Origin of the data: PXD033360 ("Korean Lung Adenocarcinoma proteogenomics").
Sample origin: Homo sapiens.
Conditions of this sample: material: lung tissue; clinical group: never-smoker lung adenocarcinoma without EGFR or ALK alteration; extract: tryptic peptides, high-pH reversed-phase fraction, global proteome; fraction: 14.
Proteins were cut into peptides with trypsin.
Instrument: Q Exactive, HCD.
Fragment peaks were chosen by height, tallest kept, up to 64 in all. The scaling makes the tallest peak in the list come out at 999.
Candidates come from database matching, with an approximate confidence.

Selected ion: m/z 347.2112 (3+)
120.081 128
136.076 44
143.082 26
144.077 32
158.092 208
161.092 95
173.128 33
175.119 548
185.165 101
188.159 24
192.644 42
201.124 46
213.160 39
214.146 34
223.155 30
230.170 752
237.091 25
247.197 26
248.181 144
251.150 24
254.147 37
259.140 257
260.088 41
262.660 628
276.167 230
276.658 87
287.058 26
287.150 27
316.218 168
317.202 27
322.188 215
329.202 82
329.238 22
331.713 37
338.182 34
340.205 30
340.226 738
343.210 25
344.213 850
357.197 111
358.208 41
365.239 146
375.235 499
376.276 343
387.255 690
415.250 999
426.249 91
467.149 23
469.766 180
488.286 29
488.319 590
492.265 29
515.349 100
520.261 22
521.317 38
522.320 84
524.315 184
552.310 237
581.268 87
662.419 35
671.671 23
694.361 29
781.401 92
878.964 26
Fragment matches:
175.119	y1 +R
276.167	y2 +T
375.235	y3 +V
488.319	y4 +L
344.213	b1 +(+229.16)-N
415.250	b2 +A
552.310	b3 +H
276.658	b3^2+
158.092	y1-NH3
259.140	y2-NH3
358.208	y3-NH3
316.218	a1
387.255	a2
524.315	a3
173.128	int(VT-CO)
185.165	int(LV-CO)
201.124	int(VT)
213.160	int(LV)
223.155	int(HL-CO)
251.150	int(HL)
322.188	int(AHL)
230.170	whole tag
Sequence: (+229.16)-NAHLVTR (near certain)
Modified residues: a TMT 6/10/11-plex tag on the N-terminus
Molecular formula: C42[13C]4H79N14[15N]O12
Precursor mass error: -1.9 ppm
Bond coverage: 6 of 6
Protein match: Probable phospholipid-transporting ATPase IIA (ATP9A, O75110)